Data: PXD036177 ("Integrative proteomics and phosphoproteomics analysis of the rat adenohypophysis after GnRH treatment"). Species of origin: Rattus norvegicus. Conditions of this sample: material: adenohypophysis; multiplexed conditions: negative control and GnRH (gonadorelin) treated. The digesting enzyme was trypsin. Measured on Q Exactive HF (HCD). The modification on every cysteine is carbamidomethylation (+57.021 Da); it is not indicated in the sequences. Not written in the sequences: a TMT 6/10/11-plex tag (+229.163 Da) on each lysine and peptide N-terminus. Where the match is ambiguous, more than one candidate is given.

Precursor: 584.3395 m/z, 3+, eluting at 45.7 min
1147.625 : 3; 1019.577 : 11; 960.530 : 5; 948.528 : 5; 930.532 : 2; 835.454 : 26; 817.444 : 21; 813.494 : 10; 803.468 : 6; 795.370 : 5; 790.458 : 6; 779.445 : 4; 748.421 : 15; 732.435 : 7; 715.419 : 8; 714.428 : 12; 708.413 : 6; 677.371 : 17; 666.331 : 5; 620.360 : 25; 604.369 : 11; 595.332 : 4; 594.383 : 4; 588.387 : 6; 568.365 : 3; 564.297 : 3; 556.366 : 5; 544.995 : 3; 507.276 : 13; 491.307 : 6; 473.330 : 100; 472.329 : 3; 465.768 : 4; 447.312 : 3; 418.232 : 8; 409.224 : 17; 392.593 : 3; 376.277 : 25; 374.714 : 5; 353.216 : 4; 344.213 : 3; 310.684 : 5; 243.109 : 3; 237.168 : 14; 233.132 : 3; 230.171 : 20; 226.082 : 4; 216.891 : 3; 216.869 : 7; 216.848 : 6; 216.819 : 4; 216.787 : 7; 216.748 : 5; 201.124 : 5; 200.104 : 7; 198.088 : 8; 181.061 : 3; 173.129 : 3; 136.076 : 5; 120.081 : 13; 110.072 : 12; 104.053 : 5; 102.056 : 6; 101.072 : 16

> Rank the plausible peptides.
NYIQSLAQMPK
Reliability: 0.99

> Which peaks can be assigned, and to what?
101.072 is imm. Q, 104.053 is imm. M, 136.076 is imm. Y, 173.129 is internal SL-CO, 200.104 is internal AQ, 201.124 is internal SL, 230.171 is intact tag, 237.168 is y2 2+, 344.213 is b1, 376.277 is y1, 473.330 is y2, 507.276 is b2, 604.369 is y3, 620.360 is b3, 732.435 is y4, 748.421 is b4, 803.468 is y5, 817.444 is b5-H2O, 835.454 is b5, 930.532 is b6-H2O, 948.528 is b6, 1019.577 is b7, 1147.625 is b8

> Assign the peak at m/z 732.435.
The signal at m/z 732.435 is annotated y4: the last 4 residues (QMPK), charge 1+.